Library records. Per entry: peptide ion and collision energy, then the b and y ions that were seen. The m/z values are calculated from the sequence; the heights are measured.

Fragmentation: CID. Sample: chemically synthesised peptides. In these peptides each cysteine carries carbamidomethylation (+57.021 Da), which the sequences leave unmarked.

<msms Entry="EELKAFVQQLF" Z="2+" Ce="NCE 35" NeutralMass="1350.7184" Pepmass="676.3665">
<mz>259.09 279.17 286.16 372.18 407.23 409.23 473.26 490.78 500.27 535.29 537.28 547.32 571.31 593.83 611.85 634.36 718.38 781.42 817.45 852.46 945.50 980.56 1073.56 1093.64 1186.65 1222.68</mz>
<intensity>0.028 0.188 0.003 0.041 0.096 0.010 0.020 0.006 0.072 0.384 0.292 0.026 0.105 1.000 0.026 0.193 0.180 0.073 0.401 0.080 0.158 0.062 0.239 0.033 0.037 0.003</intensity>
<ion>"b2+" "y2+" "b5++" "b3+" "y3+" "b7++" "b8++" "y8++" "b4+" "y4+" "b9++" "y9++" "b5+" "b10++" "y10++" "y5+" "b6+" "y6+" "b7+" "y7+" "b8+" "y8+" "b9+" "y9+" "b10+" "y10+"</ion>
</msms>

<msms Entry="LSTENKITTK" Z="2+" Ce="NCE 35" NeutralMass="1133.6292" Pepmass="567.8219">
<mz>201.12 248.16 302.17 337.18 349.21 352.72 393.72 417.24 431.21 444.25 462.29 467.76 511.28 545.26 590.39 673.35 704.43 786.44 833.47 887.48 934.52 988.53 1021.55</mz>
<intensity>0.051 0.100 0.006 0.001 0.210 0.046 0.003 0.016 0.027 0.024 0.145 1.000 0.617 0.091 0.075 0.048 0.303 0.200 0.187 0.135 0.321 0.100 0.068</intensity>
<ion>"b2+" "y2+" "b3+" "b6++" "y3+" "y6++" "b7++" "y7++" "b4+" "b8++" "y4+" "y8++" "y9++" "b5+" "y5+" "b6+" "y6+" "b7+" "y7+" "b8+" "y8+" "b9+" "y9+"</ion>
</msms>

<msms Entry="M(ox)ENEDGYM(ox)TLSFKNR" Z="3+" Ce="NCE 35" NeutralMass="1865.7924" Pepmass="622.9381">
<mz>175.12 209.13 277.09 289.16 326.18 382.72 391.13 417.26 433.25 506.77 520.17 564.33 588.30 616.81 635.20 651.36 674.32 692.22 738.84 764.44 795.86 855.28 860.39 865.49 1002.32 1012.52 1103.37 1175.59 1216.45 1232.61 1303.48 1347.64</mz>
<intensity>0.001 0.002 0.074 0.022 0.053 0.044 0.052 0.033 0.083 0.182 0.062 0.057 0.086 0.172 0.027 0.135 0.375 0.010 0.354 0.089 1.000 0.018 0.132 0.191 0.007 0.006 0.009 0.001 0.002 0.003 0.002 0.001</intensity>
<ion>"y1+" "y3++" "b2+" "y2+" "y5++" "y6++" "b3+" "y3+" "y7++" "y8++" "b4+" "y4+" "y9++" "y10++" "b5+" "y5+" "y11++" "b6+" "y12++" "y6+" "y13++" "b7+" "y14++" "y7+" "b8+" "y8+" "b9+" "y9+" "b10+" "y10+" "b11+" "y11+"</ion>
</msms>

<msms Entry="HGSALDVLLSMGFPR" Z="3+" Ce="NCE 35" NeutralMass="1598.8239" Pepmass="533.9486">
<mz>175.12 195.09 210.12 272.17 291.14 304.15 340.67 353.16 397.21 404.21 419.24 453.76 460.75 466.24 476.26 497.27 510.29 562.79 581.27 591.30 607.30 664.84 680.34 694.33 713.36 731.89 793.42 807.42 906.50 920.50 993.54 1181.60</mz>
<intensity>0.076 0.013 0.004 0.263 0.033 0.019 0.066 0.027 0.327 0.080 0.354 0.533 0.148 0.013 1.000 0.648 0.048 0.053 0.049 0.394 0.188 0.512 0.200 0.443 0.115 0.019 0.144 0.111 0.028 0.075 0.049 0.018</intensity>
<ion>"y1+" "b2+" "y3++" "y2+" "b6++" "y5++" "b7++" "b4+" "b8++" "y7++" "y3+" "b9++" "y8++" "b5+" "y4+" "b10++" "y9++" "b11++" "b6+" "b12++" "y5+" "b13++" "b7+" "y6+" "b14++" "y14++" "b8+" "y7+" "b9+" "y8+" "b10+" "b12+"</ion>
</msms>

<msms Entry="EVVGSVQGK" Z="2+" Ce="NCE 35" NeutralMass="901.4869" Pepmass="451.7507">
<mz>147.11 204.13 216.13 229.12 288.16 328.19 332.19 337.70 385.21 387.23 431.26 472.24 518.29 571.31 575.31 674.38 699.37 756.39 773.45</mz>
<intensity>0.115 0.130 0.024 0.152 0.038 0.181 0.122 1.000 0.077 0.118 0.460 0.044 0.131 0.104 0.552 0.291 0.021 0.105 0.091</intensity>
<ion>"y1+" "y2+" "y4++" "b2+" "y6++" "b3+" "y3+" "y7++" "b4+" "y8++" "y4+" "b5+" "y5+" "b6+" "y6+" "y7+" "b7+" "b8+" "y8+"</ion>
</msms>

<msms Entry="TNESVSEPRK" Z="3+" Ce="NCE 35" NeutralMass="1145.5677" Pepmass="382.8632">
<mz>147.11 152.11 200.64 216.10 265.16 303.21 308.67 345.14 358.21 400.27 401.72 466.25 523.27 529.31 531.24 616.34 618.27 715.41 747.32 802.44</mz>
<intensity>0.016 0.005 0.086 0.150 0.017 0.024 0.121 0.052 0.284 0.072 0.301 1.000 0.437 0.033 0.020 0.031 0.011 0.007 0.002 0.003</intensity>
<ion>"y1+" "y2++" "y3++" "b2+" "y4++" "y2+" "y5++" "b3+" "y6++" "y3+" "y7++" "y8++" "y9++" "y4+" "b5+" "y5+" "b6+" "y6+" "b7+" "y7+"</ion>
</msms>